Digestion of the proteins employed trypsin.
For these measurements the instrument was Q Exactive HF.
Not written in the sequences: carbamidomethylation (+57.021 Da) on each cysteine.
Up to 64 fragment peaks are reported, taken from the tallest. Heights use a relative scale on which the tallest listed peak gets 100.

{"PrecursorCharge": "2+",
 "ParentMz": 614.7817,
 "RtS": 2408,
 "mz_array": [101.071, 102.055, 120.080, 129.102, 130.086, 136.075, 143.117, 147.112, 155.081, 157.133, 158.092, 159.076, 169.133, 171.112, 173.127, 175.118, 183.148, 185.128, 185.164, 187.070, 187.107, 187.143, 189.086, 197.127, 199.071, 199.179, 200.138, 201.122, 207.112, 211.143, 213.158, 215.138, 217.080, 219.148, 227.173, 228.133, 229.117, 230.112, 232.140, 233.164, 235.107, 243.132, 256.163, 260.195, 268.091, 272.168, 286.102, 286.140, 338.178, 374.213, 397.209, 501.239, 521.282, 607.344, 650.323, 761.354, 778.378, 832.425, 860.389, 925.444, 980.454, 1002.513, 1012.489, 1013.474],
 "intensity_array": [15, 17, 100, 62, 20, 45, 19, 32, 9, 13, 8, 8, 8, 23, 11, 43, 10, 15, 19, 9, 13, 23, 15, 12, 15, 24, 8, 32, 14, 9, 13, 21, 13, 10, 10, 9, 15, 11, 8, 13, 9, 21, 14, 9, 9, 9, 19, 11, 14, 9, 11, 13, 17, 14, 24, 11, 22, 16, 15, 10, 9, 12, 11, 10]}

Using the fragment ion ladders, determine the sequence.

Converting the precursor at m/z 614.7817 (2+) to neutral mass gives 1227.549 Da.

Beginning at water plus a proton (19.018), read the y ions from the C-terminus:
y1 175.118: +156.100 = R
y2 232.140: +57.022 = G
y4 374.213: +142.073 = maybe A + A
y5 521.282: +147.069 = F
y6 650.323: +129.041 = E
y7 778.378: +128.055 = Q
y8 925.444: +147.066 = F
y9 1012.489: +87.045 = S
End of the y ladder to MH+: 216.07 = possibly D + T, or E + S (order not shown)

Sequence with mass gaps: {216.07}SFQEF{142.073}GR.

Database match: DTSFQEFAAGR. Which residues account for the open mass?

DT accounts for the 216.07 gap (calc. 216.075).
AA accounts for the 142.073 gap (calc. 142.074).
The whole peptide comes to 1227.552 Da, against 1227.549 measured.

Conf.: almost certain, 99%
Peak identities: immonium F (120.080), y(1) (175.118), y(6) (650.323), y(7) (778.378), b(3)-H2O (286.102), immonium E (102.055), y(5) (521.282), b(2)-H2O (199.071), immonium Q (101.071), a(2) (189.086), b(2) (217.080), y(7)-NH3 (761.354), y(9) (1012.489), y(8) (925.444), y(4) (374.213), y(1)-NH3 (158.092), y(2) (232.140)